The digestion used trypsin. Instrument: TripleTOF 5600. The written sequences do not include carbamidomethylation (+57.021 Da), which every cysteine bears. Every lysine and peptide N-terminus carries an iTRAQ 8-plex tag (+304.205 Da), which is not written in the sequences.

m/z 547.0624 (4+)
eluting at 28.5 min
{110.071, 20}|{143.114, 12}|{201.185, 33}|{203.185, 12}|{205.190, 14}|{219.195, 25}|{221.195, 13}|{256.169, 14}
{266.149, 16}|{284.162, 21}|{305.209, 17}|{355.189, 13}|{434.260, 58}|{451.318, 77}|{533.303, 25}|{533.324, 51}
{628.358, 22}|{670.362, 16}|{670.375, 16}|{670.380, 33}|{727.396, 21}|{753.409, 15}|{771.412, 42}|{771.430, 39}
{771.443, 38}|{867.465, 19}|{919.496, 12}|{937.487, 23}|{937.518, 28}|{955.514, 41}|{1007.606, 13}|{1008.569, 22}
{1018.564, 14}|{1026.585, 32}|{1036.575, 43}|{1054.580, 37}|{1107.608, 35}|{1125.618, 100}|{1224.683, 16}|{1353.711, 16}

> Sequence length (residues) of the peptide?
15 residues long.

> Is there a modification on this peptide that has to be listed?
The answer is no.

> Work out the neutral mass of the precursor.
Evaluating 4 × (m/z − 1.00728) gives 2184.220 Da.

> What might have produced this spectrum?
1) EVHTPSVAVELGNPK	0.99

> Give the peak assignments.
imm(H): 110.071
internal PSV-H2O: 266.149
internal PSV: 284.162
b1: 434.260
y1: 451.318
b2: 533.324
b3: 670.380
b4: 771.430
b6: 955.514
a7: 1026.585
b7-H2O: 1036.575
b7: 1054.580
b8-H2O: 1107.608
b8: 1125.618
b9: 1224.683

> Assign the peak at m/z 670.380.
The peak at m/z 670.380 is assigned to b3, which represents the first 3 residues (EVH), charge 1+.

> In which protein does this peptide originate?
von Willebrand factor A domain containing 5A (VWA5A, A0ABI7Z450), residues 236 to 250.